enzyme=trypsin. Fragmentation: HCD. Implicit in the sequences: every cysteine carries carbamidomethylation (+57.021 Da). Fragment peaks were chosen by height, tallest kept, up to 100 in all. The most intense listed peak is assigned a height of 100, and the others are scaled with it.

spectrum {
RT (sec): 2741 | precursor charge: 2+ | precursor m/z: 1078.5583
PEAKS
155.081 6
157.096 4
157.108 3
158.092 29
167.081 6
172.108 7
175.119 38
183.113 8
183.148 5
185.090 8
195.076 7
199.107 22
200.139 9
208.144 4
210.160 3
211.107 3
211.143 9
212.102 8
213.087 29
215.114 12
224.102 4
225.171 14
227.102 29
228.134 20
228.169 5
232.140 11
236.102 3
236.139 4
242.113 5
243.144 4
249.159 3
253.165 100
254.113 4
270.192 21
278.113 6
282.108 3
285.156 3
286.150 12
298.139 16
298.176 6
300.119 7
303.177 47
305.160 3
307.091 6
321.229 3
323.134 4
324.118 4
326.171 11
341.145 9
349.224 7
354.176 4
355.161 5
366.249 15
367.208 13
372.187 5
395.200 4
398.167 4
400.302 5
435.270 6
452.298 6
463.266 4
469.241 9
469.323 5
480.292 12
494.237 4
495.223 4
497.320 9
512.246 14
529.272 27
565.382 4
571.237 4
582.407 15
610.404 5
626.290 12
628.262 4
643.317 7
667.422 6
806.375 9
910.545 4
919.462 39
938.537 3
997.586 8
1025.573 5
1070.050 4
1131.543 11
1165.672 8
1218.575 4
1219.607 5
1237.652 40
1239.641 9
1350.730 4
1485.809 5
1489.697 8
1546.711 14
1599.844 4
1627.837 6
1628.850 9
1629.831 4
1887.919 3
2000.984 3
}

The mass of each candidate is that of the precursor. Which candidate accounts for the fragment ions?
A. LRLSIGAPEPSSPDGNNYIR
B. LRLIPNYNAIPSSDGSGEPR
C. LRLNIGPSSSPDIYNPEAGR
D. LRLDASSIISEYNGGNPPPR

C

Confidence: very high
Fragment matches: internal-GP (155.081), internal-PS-CO (157.096), y_1-H2O (157.108), y_1-NH3 (158.092), internal-PS-H2O (167.081), y_1 (175.119), internal-PS (185.090), internal-PE-CO (199.107), internal-LN-CO (200.139), internal-NP (212.102), internal-PD (213.087), y_2-NH3 (215.114), internal-GPS-H2O (224.102), internal-PE (227.102), internal-LN (228.134), y_2 (232.140), internal-GPS (242.113), b_2-NH3 (253.165), b_2 (270.192), internal-YN (278.113), internal-SPD-H2O (282.108), internal-NIG (285.156), y_3-NH3 (286.150), internal-PEA (298.139), internal-SPD (300.119), y_3 (303.177), internal-NPE-H2O (323.134), internal-PDI (326.171), internal-NPE (341.145), internal-PEAG (355.161), b_3-NH3 (366.249), a_4 (469.323), b_4-NH3 (480.292), b_4 (497.320), y_5-NH3 (512.246), y_5 (529.272), internal-PSSSPD (571.237), a_5 (582.407), b_5 (610.404), y_6-NH3 (626.290), y_6 (643.317), b_6 (667.422), y_7 (806.375), a_9 (910.545), y_8 (919.462), b_9 (938.537), b_10 (1025.573), p-NH3^2 (1070.050), y_10 (1131.543), y_11 (1218.575), b_12 (1237.652), b_13 (1350.730), y_14 (1489.697), y_15 (1546.711), a_15 (1599.844), b_15 (1627.837), b_15 iso1 (1628.850)